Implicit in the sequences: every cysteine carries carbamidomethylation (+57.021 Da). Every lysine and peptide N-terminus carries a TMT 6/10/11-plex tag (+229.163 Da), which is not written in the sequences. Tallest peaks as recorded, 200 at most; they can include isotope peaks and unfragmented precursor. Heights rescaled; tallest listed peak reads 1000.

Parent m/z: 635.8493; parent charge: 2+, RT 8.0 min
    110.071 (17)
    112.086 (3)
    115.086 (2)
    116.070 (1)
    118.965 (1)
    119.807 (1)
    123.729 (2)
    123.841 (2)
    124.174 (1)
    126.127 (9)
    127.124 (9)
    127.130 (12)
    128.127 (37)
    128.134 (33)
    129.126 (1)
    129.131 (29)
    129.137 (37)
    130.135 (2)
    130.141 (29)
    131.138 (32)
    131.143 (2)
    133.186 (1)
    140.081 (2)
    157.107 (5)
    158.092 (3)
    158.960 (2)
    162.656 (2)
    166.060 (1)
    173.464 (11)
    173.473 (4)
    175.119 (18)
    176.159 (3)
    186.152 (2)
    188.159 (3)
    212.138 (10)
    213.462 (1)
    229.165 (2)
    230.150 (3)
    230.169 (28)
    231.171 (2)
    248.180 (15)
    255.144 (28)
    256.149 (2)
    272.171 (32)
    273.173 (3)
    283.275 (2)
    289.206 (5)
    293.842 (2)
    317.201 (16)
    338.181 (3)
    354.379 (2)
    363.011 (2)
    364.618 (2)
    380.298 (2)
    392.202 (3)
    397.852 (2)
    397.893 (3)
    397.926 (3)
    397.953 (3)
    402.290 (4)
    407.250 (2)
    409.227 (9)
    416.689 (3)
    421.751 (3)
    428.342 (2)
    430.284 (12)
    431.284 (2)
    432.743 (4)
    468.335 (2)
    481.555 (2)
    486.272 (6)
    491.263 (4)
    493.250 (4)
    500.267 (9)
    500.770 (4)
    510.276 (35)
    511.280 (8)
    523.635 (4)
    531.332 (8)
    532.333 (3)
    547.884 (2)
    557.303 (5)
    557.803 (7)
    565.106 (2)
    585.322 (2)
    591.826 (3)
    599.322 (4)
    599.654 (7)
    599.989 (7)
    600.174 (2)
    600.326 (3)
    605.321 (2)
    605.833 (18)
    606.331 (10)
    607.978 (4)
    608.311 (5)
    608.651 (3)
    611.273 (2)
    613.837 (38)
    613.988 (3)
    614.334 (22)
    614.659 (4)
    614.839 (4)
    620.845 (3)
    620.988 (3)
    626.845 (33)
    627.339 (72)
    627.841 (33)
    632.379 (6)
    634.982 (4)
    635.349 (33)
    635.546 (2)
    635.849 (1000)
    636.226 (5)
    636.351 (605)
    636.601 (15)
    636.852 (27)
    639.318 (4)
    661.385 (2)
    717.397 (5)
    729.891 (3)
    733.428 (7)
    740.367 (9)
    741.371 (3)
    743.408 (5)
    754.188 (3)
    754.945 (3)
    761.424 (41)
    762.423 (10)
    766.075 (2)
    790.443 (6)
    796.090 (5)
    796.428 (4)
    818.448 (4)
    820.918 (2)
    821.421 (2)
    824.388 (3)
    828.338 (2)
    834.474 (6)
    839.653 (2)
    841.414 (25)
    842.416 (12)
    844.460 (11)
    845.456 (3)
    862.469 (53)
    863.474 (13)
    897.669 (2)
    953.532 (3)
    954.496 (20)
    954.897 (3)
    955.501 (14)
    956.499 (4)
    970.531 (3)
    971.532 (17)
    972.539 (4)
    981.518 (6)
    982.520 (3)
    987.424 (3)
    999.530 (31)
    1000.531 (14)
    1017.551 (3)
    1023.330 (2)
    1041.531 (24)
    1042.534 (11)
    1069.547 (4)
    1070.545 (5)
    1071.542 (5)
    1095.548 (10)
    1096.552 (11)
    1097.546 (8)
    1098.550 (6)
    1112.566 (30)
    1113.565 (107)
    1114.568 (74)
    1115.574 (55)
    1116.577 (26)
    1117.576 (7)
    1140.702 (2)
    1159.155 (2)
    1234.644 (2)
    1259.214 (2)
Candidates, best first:
1) SLTTETHPR: 99%
PTMs: only the fixed ones
Molecular formula: C51[13C]4H92N15[15N]O18
Precursor mass error: -3.1 ppm
Intensity explained: 76%
Backbone bonds with an ion: 8 of 8
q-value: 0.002
Source protein: Glucanase (CTHT_0031000, G0S477)
Precursor neutral mass: 1269.684 Da
Fragment matches: 635.849 = parent 2+; 636.351 = parent 2+ 13C; 627.339 = parent-NH3 2+; 862.469 = b(6); 761.424 = b(5); 128.127 = reporter ion; 129.137 = reporter ion; 510.276 = y(4); 627.841 = parent-NH3 2+ 13C; 128.134 = reporter ion; 626.845 = parent-H2O 2+; 272.171 = y(2); 131.138 = reporter ion; 999.530 = b(7); 129.131 = reporter ion; 130.141 = reporter ion; 255.144 = y(2)-NH3; 230.169 = tag ion; 636.852 = parent 2+ 13C2; 841.414 = y(7); 954.496 = y(8); 175.119 = y(1); 971.532 = a(7); 110.071 = Imm-H; 317.201 = b(1); 955.501 = y(8) 13C; 1000.531 = b(7) 13C; 863.474 = b(6) 13C; 842.416 = y(7) 13C; 430.284 = b(2); 127.130 = reporter ion; 844.460 = b(6)-H2O; 762.423 = b(5) 13C; 127.124 = reporter ion; 409.227 = y(3); 500.267 = b(7) 2+; 126.127 = reporter ion; 740.367 = y(6); 531.332 = b(3); 511.280 = y(4) 13C; 733.428 = a(5); 981.518 = b(7)-H2O; 632.379 = b(4); 834.474 = a(6); 157.107 = y(1)-H2O; 743.408 = b(5)-H2O; 289.206 = a(1); 500.770 = b(7) 2+ 13C; 402.290 = a(2); 956.499 = y(8) 13C2; 491.263 = b(7)-H2O 2+; 639.318 = y(5); 493.250 = y(4)-NH3; 972.539 = a(7) 13C; 982.520 = b(7)-H2O 13C; 392.202 = y(3)-NH3; 845.456 = b(6)-H2O 13C; 112.086 = Imm-R-NH3; 273.173 = y(2) 13C; 824.388 = y(7)-NH3; 158.092 = y(1)-NH3; 741.371 = y(6) 13C; 532.333 = b(3) 13C; 256.149 = y(2)-NH3 13C; 131.143 = reporter ion; 231.171 = tag ion 13C; 130.135 = reporter ion; 431.284 = b(2) 13C; 129.126 = reporter ion

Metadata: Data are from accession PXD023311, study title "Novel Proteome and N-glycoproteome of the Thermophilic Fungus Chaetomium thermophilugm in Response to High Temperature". Organism(s): Thermochaetoides thermophila. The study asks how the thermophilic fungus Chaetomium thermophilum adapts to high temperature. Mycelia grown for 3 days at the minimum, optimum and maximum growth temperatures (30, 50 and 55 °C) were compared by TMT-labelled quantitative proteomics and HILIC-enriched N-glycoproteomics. Digestion of the proteins employed trypsin. Instrument: Q Exactive Plus, HCD.